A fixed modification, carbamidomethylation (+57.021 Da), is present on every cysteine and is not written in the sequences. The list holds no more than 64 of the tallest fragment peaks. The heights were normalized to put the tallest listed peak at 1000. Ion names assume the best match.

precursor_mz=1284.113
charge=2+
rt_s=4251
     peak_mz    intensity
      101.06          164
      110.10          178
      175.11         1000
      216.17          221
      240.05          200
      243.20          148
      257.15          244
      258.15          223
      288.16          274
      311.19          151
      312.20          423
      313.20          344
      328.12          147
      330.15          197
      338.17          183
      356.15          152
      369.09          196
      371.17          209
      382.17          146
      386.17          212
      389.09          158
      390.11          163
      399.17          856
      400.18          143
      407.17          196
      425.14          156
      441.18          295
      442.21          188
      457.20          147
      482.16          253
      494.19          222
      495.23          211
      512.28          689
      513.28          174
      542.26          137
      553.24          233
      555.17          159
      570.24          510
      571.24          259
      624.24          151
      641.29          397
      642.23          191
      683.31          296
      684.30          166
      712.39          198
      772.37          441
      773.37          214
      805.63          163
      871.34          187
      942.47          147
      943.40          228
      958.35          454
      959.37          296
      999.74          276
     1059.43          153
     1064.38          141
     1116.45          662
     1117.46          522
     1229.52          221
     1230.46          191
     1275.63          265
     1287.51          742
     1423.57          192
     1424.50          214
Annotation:
m/z 175.11: y1
m/z 312.20: y2
m/z 399.17: y3
m/z 512.28: y4
m/z 641.29: y5
m/z 772.37: y6
m/z 871.34: y7
m/z 1059.43: y9
m/z 1116.45: y10
m/z 1229.52: y11
m/z 1423.57: y13
m/z 712.39: y13++
m/z 441.18: b4
m/z 570.24: b5
m/z 683.31: b6
m/z 382.17: y3-NH3
m/z 494.19: y4-H2O
m/z 624.24: y5-NH3
m/z 553.24: b5-NH3
m/z 542.26: a5
m/z 805.63: y14++ or b14++
m/z 958.35: b8 or y8
m/z 110.10: immonium H
m/z 400.18: y3 iso1
m/z 513.28: y4 iso1
m/z 642.23: y5 iso1
m/z 684.30: b6 iso1
m/z 773.37: y6 iso1
m/z 1117.46: y10 iso1
m/z 1230.46: y11 iso1
m/z 1424.50: y13 iso1
Leading candidate: LAQQELCDWHGLGTSVMEISHR
Match confidence: 99%
Mods: only the fixed ones
Calculated monoisotopic mass: 2566.2057 Da
Matched intensity: 58%
Cleavages seen: 14 of 21
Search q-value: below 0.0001
Neutral mass: 2566.211 Da
Order taken from the database: L1-Q4, C7-W9, H10-G11, T14-S15

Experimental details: Organism: Salmonella phage SPN3US. Sample conditions: material: cells; medium: M9CA medium with glucose. The proteins had been digested by trypsin. The instrument used was Orbitrap Fusion Lumos. MS2 resolution: low (0.5 m/z tolerance).